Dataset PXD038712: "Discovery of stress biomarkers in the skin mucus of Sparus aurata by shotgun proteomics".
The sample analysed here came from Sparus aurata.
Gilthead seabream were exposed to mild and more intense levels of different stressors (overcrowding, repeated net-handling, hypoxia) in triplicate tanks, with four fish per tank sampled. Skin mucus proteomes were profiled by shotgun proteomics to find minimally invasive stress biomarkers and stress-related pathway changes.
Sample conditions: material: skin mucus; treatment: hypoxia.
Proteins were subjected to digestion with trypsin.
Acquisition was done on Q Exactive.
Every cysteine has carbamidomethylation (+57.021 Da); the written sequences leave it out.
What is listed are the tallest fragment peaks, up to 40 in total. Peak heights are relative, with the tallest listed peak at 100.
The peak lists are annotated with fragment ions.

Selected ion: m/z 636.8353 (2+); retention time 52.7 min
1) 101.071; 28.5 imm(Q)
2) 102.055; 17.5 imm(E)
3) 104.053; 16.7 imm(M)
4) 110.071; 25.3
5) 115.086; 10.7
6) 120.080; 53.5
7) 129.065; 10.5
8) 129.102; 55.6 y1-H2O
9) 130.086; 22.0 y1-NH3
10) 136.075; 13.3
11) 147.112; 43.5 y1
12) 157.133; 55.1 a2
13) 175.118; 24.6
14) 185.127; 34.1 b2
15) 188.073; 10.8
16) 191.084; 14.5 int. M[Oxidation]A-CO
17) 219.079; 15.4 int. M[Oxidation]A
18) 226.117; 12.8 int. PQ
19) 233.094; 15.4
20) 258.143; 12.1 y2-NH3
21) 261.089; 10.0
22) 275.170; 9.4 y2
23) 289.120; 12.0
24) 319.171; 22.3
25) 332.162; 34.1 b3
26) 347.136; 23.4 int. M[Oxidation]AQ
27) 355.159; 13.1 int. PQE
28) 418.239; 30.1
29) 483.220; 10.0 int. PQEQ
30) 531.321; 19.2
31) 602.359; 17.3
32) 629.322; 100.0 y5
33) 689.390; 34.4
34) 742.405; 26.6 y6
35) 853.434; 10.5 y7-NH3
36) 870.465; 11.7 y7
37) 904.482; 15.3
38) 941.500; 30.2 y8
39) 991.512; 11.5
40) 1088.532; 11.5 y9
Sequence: AIM[Oxidation]AQLPQEQK
Conf.: 0.99
Alternatives: none found
Modified residues: oxidation on M3 | Formula: C54H93N15O18S | Intensity explained: 64% | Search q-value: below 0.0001 | Neutral mass: 1271.656 Da | Order taken from the database: A1-I2, P7-E9